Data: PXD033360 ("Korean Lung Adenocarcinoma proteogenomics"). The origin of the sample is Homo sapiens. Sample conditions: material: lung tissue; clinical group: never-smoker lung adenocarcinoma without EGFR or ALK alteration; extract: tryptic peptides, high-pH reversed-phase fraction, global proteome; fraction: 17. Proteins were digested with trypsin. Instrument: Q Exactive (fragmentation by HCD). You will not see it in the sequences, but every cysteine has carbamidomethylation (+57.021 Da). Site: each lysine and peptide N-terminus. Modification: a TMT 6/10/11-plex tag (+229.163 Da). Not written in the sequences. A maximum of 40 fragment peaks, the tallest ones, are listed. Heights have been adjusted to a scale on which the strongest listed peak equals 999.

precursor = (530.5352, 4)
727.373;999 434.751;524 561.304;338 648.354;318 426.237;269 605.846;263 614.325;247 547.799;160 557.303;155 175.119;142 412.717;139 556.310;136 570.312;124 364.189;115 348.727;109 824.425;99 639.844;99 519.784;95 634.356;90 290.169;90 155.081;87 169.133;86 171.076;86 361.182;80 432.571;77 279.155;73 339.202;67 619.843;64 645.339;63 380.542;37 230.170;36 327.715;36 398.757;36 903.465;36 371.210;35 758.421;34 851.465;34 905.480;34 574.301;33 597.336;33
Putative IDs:
  RGPRGDP(ox)GTVGPP(ox)GPVGER (0.75)
  something else (0.25)
Observed mass: 2118.112 Da
Fragment annotation: internal GP (155.081), internal P(ox)G (171.076), y1 (175.119), intact tag (230.170), y5^2 (279.155), b6^3 (290.169), b4^2 (348.727), y3 (361.182), y7^2 (364.189), b9^3 (380.542), y8^2 (412.717), b6-NH3^2 (426.237), b11^3 (432.571), b6^2 (434.751), b8^2 (519.784), y5 (557.303), b9-H2O^2 (561.304), b9^2 (570.312), y6 (614.325), b10^2 (619.843), b11-NH3^2 (639.844), b11^2 (648.354), y7 (727.373), y8 (824.425), b6-NH3 (851.465)